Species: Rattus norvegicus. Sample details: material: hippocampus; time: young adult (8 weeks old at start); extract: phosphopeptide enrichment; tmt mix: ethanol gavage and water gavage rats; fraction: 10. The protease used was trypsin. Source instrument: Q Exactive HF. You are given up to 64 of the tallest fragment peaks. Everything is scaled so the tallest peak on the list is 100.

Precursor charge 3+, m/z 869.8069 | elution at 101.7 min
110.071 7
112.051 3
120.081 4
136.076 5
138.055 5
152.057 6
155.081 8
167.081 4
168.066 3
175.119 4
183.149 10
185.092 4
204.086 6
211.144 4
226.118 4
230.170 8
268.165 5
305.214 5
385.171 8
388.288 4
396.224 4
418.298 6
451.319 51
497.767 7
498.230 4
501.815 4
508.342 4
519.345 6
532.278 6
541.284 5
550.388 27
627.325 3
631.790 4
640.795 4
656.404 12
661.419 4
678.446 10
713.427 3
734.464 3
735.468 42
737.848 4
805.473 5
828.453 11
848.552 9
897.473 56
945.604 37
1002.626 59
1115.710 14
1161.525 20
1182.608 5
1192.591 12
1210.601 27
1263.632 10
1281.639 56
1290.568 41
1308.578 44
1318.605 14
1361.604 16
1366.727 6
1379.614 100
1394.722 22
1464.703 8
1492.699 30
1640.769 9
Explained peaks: 110.071: H immonium, 155.081: int(GP), 167.081: int(PS-H2O), 183.149: int(PL-CO), 185.092: int(PS), 211.144: int(PL), 268.165: int(IGP), 305.214: tag ion, 385.171: int(PSEA), 396.224: int(PLGQ), 418.298: b(1), 451.319: y(1), 497.767: b(7)-H3PO4^2, 498.230: b(6)^2, 501.815: y(7)^2, 519.345: b(2), 541.284: b(8)-H3PO4^2, 550.388: y(2), 656.404: b(3), 661.419: y(3)-NH3, 678.446: y(3), 713.427: b(4), 735.468: y(4), 737.848: b(11)-H2O^2, 828.453: b(5), 848.552: y(5), 897.473: b(6)-H3PO4, 945.604: y(6), 1002.626: y(7), 1115.710: y(8), 1161.525: b(8)-H2O, 1210.601: b(9)-H3PO4, 1281.639: b(10)-H3PO4, 1290.568: b(9)-H2O, 1308.578: b(9), 1361.604: b(10)-H2O, 1379.614: b(10), 1394.722: b(11)-H3PO4, 1464.703: a(11), 1492.699: b(11)
Candidate: [TMTpro]-LTHGDS[Phospho]PSEALIGPLGQVK[TMTpro] (confidence 0.99)
Mods: a TMTpro tag on the N-terminus, phosphorylation on S6 and a TMTpro tag on K19 | Chemical formula: C100[13C]14H190N25[15N]4O37P | Monoisotopic mass: 2606.3966 Da | Precursor mass error: +0.9 ppm | Explained intensity: 85% | Protein match: Extended synaptotagmin-1 (Esyt1, Q9Z1X1) | Position in protein: 942-960 | Organism: Rattus norvegicus